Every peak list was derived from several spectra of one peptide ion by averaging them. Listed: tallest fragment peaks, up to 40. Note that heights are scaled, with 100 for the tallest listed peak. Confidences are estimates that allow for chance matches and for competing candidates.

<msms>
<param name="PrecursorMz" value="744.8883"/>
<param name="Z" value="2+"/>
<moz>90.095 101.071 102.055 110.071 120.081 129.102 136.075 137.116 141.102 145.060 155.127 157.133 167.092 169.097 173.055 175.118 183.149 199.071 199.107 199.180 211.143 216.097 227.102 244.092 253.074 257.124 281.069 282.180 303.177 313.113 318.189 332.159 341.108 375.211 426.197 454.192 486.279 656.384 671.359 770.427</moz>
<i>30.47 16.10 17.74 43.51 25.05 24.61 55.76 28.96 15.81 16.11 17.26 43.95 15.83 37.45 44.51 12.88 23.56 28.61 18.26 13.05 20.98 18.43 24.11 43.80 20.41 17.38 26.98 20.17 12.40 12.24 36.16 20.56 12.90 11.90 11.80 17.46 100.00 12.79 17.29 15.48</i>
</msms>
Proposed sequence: N[+0.9840]GALNAAIVGQPAYK[+0.9840]
Assignment confidence: 60%
Close rivals: another sequence or form [40%]
Fragment assignments:
| m/z | ion |
|---|---|
| 173.06 | b2 |
| 244.09 | b3 |
| 454.19 | b5-NH3 |
| 145.06 | a2 |
| 216.10 | a3 |
| 101.07 | imm(Q) |
| 136.08 | imm(Y) |

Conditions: Organism of origin: Escherichia coli. Method used for fragmentation: HCD.